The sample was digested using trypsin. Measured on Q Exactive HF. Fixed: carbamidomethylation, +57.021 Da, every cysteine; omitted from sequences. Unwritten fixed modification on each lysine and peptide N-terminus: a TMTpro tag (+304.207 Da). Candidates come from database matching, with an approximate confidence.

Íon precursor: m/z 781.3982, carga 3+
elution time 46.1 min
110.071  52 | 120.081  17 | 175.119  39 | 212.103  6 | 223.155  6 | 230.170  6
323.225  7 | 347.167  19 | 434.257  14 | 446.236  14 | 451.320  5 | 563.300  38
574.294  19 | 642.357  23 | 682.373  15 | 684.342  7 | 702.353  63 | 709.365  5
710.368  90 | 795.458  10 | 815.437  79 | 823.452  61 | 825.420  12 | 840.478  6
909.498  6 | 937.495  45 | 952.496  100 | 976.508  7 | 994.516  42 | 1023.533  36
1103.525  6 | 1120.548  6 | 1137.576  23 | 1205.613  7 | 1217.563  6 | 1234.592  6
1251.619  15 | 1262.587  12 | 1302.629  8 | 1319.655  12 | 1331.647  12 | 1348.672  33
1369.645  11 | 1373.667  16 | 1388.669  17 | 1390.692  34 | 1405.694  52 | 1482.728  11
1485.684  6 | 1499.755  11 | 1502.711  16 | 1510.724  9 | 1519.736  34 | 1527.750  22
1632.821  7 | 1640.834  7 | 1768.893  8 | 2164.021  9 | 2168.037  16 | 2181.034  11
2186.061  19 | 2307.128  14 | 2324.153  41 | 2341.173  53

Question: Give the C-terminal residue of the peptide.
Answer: Arginine, written R.

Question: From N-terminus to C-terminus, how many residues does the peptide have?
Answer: 18 amino acid residues.

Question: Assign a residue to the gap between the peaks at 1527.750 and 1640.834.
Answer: It works out to 113.084, which fits leucine or isoleucine (L/I) (residue mass 113.084).

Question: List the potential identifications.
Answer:
- EEFINGPNNAHIQQVGDR - 99%

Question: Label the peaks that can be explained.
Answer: 110.071 (immonium H); 120.081 (immonium F); 175.119 (y1); 212.103 (internal-PN); 347.167 (y3); 434.257 (b1); 446.236 (y4); 563.300 (b2); 574.294 (y5); 682.373 (a3); 684.342 (y6-H2O); 702.353 (y6); 710.368 (b3); 795.458 (a4); 815.437 (y7); 823.452 (b4); 909.498 (a5); 937.495 (b5); 952.496 (y8); 976.508 (b6-H2O); 994.516 (b6); 1023.533 (y9); 1120.548 (y10-NH3); 1137.576 (y10); 1205.613 (b8); 1234.592 (y11-NH3); 1251.619 (y11); 1302.629 (b9-NH3); 1319.655 (b9); 1331.647 (y12-NH3); 1348.672 (y12); 1373.667 (b10-NH3); 1388.669 (y13-NH3); 1390.692 (b10); 1405.694 (y13); 1499.755 (a11); 1502.711 (y14-NH3); 1510.724 (b11-NH3); 1519.736 (y14); 1527.750 (b11); 1632.821 (y15); 1640.834 (b12); 1768.893 (b13)

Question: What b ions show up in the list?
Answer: b1, b2, b3, b4, b5, b6, b8, b9, b10, b11, b12 and b13.

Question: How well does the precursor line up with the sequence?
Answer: The calculated m/z is 781.3985, so the error is -0.3 ppm.

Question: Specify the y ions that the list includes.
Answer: y1, y3, y4, y5, y6, y7, y8, y9, y10, y11, y12, y13, y14 and y15.